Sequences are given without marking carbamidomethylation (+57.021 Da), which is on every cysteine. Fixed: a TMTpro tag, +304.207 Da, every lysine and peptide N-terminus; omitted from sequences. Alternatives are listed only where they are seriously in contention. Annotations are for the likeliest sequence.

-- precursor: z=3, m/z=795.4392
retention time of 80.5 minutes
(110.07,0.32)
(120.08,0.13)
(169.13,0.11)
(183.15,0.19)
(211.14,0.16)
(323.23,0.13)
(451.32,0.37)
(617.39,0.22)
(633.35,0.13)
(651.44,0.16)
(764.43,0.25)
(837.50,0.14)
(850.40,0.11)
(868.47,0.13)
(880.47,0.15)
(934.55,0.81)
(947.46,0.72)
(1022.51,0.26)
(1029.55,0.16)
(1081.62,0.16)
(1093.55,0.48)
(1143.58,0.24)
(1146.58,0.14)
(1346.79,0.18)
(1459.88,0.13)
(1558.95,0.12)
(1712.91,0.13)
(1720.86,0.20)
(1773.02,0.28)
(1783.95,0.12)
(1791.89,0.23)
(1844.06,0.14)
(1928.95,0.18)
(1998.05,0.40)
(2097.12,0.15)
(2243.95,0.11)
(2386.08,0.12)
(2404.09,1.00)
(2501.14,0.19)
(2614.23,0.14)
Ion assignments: 120.08 imm F, 451.32 y1, 617.39 b3, 651.44 y3, 764.43 b4, 837.50 y5, 934.55 y6, 1022.51 b6, 1029.55 b7-CH4SO, 1081.62 y7, 1093.55 b7
What it could be:
#1 LAQM[Oxidation]EEAPLFPGESIK: 99%
PTMs: oxidation on M4
Molecular formula: C95[13C]14H176N20[15N]4O32S
Calculated monoisotopic mass: 2383.2954 Da
Intensity explained: 33%
Observed mass: 2383.296 Da

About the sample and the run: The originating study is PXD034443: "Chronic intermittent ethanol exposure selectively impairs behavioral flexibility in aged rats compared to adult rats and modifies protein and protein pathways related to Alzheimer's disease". The biological source of the sample is Rattus norvegicus. Proteolysis was carried out with trypsin. Run on Q Exactive HF.